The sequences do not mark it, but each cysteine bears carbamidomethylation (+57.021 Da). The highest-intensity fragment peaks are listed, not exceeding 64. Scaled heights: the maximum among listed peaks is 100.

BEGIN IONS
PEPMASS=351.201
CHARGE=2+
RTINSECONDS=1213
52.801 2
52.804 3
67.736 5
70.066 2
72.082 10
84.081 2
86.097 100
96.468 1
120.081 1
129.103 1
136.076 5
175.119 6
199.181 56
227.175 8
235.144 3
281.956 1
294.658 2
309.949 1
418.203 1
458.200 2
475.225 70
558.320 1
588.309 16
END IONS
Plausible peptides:
1) ILGGGER: 50%
2) LLGGGER: 50%
Mass alone cannot separate the I and L versions.
Observed mass: 700.387 Da
Fragment ions under the best match:
175.119	y1+
418.203	y4+
475.225	y5+
588.309	y6+
294.658	y6++
227.175	b2+
458.200	y5-NH3+
199.181	a2+
86.097	L/I immonium

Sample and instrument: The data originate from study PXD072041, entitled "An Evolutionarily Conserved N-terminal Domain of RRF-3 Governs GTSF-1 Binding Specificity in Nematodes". Organisms in this study: Caenorhabditis briggsae and Pristionchus pacificus. The sample: material: whole animals (gravid adults); genotype: wild type; treatment: IgG control (rabbit IgG); time: adult; extract: immunoprecipitation. Protease for the digest: trypsin. The fragmentation method was HCD, and the measurements were made on Q Exactive Plus.